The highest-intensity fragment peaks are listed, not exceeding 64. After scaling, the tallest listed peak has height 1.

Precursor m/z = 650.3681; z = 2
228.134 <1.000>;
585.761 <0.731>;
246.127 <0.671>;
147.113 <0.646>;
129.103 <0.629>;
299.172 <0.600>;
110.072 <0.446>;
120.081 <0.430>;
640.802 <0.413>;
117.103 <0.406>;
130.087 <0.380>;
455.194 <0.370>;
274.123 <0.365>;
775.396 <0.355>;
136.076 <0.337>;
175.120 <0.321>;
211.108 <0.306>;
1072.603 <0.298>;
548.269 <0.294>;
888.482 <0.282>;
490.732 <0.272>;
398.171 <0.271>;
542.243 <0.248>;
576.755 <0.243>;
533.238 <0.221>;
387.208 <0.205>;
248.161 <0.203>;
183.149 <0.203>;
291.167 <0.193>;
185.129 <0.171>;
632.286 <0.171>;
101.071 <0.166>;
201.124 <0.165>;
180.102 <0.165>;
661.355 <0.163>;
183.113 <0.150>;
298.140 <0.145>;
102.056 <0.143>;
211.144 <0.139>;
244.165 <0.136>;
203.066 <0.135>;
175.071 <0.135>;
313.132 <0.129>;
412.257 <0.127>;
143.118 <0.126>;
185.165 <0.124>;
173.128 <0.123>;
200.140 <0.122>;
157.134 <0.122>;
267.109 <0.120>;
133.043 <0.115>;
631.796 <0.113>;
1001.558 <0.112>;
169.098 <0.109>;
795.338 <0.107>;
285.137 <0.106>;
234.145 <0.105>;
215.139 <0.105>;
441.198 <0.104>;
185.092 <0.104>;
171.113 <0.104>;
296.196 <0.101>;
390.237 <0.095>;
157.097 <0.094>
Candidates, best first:
1. VQAILNIGNETK | secure
Formula: C56H98N16O19
Share of listed intensity explained: 37%
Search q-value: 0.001
Taxon: Caenorhabditis elegans
Order not fixed by the main ion series: V1-Q2, G8-E10
Labelled peaks: y1 at 147.113; y2 at 248.161; y5 at 548.269; y6 at 661.355; y7 at 775.396; y8 at 888.482; y9 at 1001.558; y10 at 1072.603; b2 at 228.134; b3 at 299.172; b4 at 412.257; y1-H2O at 129.103; y1-NH3 at 130.087; b2-NH3 at 211.108; a2 at 200.140; immonium Q at 101.071; immonium E at 102.056

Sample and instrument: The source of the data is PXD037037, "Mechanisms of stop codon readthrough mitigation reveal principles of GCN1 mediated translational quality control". The study covers Caenorhabditis elegans and Homo sapiens. Proteins were subjected to digestion with trypsin. Run on Q Exactive HF, fragmented with HCD.